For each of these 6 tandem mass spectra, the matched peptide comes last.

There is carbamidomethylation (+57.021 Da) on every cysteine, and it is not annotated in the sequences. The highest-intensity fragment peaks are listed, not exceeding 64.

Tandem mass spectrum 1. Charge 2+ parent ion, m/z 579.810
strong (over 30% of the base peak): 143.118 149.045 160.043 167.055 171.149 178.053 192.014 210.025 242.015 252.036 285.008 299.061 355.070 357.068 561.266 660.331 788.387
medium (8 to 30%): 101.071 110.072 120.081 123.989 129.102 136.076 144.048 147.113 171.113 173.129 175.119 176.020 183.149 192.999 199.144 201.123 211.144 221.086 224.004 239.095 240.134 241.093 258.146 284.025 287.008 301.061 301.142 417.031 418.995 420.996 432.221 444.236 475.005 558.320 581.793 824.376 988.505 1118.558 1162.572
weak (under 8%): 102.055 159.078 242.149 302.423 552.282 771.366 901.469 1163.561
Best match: GLSLQVEAGER
Confidence: 0.99
Intensity explained: 19%
Bond coverage: 7 of 10
What each peak is: {"101.07": "imm. Q", "102.06": "imm. E", "143.12": "a(2)+", "171.11": "b(2)+", "175.12": "y(1)+", "240.13": "b(3)-H2O+", "258.15": "b(3)+", "432.22": "y(4)+", "561.27": "y(5)+", "660.33": "y(6)+", "771.37": "y(7)-NH3+", "788.39": "y(7)+", "901.47": "y(8)+", "988.51": "y(9)+"}

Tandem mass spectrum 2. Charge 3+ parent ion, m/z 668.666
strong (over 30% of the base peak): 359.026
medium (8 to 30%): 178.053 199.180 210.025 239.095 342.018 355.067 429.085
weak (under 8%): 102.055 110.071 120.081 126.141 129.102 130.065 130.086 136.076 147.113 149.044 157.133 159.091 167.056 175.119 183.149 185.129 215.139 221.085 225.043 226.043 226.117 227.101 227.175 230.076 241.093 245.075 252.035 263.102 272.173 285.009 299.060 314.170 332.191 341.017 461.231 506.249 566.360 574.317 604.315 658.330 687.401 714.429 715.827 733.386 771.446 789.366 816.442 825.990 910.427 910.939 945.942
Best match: LAELFDEAERPEPGQFR
Confidence: 0.90
Intensity explained: 13%
Bond coverage: 8 of 16
What each peak is: {"102.06": "imm. E", "120.08": "imm. F", "157.13": "a(2)+", "175.12": "y(1)+", "185.13": "b(2)+", "314.17": "b(3)+", "574.32": "b(5)+", "604.32": "y(5)+", "658.33": "y(11)++", "715.83": "y(12)++", "789.37": "y(13)++", "910.43": "y(15)++", "945.94": "y(16)++"}

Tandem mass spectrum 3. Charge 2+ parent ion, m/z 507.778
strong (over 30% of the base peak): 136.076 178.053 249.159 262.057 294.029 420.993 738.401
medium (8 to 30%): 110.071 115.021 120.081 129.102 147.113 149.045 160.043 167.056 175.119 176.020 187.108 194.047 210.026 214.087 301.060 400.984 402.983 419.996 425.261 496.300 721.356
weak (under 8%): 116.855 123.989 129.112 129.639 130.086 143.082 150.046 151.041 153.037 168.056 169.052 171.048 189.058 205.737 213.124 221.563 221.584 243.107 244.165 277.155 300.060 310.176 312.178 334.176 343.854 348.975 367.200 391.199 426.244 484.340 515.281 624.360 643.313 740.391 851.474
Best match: YINQALHR
Confidence: 0.99
Intensity explained: 36%
Bond coverage: 7 of 7
What each peak is: {"110.07": "imm. H", "136.08": "imm. Y", "175.12": "y(1)+", "249.16": "a(2)+", "277.16": "b(2)+", "312.18": "y(2)+", "391.20": "b(3)+", "425.26": "y(3)+", "426.24": "y(7)++", "496.30": "y(4)+", "624.36": "y(5)+", "738.40": "y(6)+"}

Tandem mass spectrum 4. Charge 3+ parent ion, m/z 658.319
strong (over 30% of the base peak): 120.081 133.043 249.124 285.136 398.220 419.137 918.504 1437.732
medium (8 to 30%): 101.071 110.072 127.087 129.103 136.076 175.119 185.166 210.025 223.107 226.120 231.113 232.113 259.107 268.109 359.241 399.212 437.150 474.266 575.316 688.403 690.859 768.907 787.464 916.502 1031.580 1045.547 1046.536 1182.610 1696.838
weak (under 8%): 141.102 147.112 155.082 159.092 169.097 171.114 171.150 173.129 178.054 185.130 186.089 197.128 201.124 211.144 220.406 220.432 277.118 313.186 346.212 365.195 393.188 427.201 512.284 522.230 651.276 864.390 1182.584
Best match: EFCVGPTHEEVITDLAR
Confidence: 0.99
Intensity explained: 54%
Bond coverage: 14 of 16
What each peak is: {"110.07": "imm. H", "120.08": "imm. F", "127.09": "int(GP-CO)", "133.04": "imm. C(cam)", "155.08": "int(GP)", "175.12": "y(1)+", "185.13": "int(LA)", "249.12": "a(2)+", "259.11": "b(2)-H2O+", "277.12": "b(2)+", "359.24": "y(3)+", "393.19": "int(GPTH)", "419.14": "b(3)-H2O+", "437.15": "b(3)+", "474.27": "y(4)+", "575.32": "y(5)+", "688.40": "y(6)+", "690.86": "y(12)++", "768.91": "y(14)++", "787.46": "y(7)+", "864.39": "b(15)++", "916.50": "y(8)+", "1045.55": "y(9)+", "1182.61": "y(10)+", "1437.73": "y(13)+", "1696.84": "y(15)+"}

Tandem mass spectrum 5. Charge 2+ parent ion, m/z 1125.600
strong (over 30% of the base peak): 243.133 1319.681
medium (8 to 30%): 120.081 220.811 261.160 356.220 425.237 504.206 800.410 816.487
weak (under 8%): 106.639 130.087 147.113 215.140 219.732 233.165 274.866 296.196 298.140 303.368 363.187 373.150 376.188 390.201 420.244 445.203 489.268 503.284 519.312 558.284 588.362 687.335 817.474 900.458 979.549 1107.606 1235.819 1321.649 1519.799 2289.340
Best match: IELFLDSIPDQYPSLVTTAK
Confidence: 0.99
Intensity explained: 73%
Bond coverage: 11 of 19
What each peak is: {"120.08": "imm. F", "130.09": "y(1)-NH3+", "147.11": "y(1)+", "215.14": "a(2)+", "233.17": "int(LF-CO)", "243.13": "b(2)+", "261.16": "int(LF)", "356.22": "b(3)+", "376.19": "int(FLD)", "390.20": "int(ELF)", "420.24": "y(4)+", "489.27": "int(LFLD)", "503.28": "b(4)+", "504.21": "int(PDQY)", "519.31": "y(5)+", "800.41": "b(7)-H2O+", "816.49": "y(8)+", "979.55": "y(9)+", "1107.61": "y(10)+", "1319.68": "y(12)+", "1519.80": "y(14)+"}

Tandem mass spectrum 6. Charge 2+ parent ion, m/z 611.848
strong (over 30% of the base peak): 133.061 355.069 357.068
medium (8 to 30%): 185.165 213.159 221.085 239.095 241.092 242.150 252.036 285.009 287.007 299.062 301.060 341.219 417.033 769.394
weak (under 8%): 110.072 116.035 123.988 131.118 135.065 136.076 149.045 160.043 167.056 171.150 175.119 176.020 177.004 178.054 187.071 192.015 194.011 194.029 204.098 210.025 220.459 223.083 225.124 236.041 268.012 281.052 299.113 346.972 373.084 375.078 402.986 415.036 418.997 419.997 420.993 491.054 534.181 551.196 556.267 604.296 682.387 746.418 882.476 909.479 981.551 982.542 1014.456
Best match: LQVLPTNPANR
Confidence: 0.90
Intensity explained: 12%
Bond coverage: 4 of 10
What each peak is: {"175.12": "y(1)+", "225.12": "b(2)-NH3+", "242.15": "b(2)+", "341.22": "b(3)+", "769.39": "y(7)+", "882.48": "y(8)+", "981.55": "y(9)+"}

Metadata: Digestion enzyme: trypsin. Instrument: Orbitrap Fusion. The software merged each recognised isotope cluster into one peak at charge 1.